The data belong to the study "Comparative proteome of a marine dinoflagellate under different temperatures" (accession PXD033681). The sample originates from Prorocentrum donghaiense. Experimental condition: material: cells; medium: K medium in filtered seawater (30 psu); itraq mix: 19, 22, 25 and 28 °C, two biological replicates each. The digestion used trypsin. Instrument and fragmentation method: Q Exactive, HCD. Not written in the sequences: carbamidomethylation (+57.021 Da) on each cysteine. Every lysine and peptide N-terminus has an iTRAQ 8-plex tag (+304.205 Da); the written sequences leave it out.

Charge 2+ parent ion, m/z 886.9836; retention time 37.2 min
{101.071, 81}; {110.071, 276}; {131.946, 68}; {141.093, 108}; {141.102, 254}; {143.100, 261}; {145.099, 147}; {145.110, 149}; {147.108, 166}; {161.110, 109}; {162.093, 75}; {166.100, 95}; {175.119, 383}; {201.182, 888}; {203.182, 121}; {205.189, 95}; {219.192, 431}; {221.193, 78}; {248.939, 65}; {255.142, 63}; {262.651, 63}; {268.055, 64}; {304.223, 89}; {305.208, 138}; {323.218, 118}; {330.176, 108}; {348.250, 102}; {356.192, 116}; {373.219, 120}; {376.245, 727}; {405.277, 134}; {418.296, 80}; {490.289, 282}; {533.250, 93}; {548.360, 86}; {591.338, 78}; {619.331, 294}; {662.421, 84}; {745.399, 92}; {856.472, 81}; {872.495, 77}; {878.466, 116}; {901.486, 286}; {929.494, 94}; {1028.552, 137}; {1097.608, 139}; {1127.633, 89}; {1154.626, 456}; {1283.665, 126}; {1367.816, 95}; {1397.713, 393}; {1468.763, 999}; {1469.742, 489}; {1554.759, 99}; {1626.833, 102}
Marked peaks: 175.119 is y1; 373.219 is y3; 533.250 is y4; 745.399 is y6; 901.486 is y8; 1097.608 is y10; 1154.626 is y11; 1283.665 is y12; 1397.713 is y13; 376.245 is b1; 490.289 is b2; 619.331 is b3; 929.494 is b7; 1028.552 is b8; 1127.633 is b9; 356.192 is y3-NH3; 348.250 is a1; 591.338 is a3; 878.466 is precursor-NH3^2
Likeliest peptide: ANEGPVGVVLCPTR [99%]
Theoretical neutral mass: 1771.9558 Da; Precursor error: -1.8 ppm; Explained intensity: 39%; Bonds covered: 11 of 13; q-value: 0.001; Source protein: RNA helicase (PCOR1329_LOCUS18023, A0ABN9R8M0); Location: 47-60; Observed mass: 1771.953 Da; Order taken from the database: P5-V6, P12-T13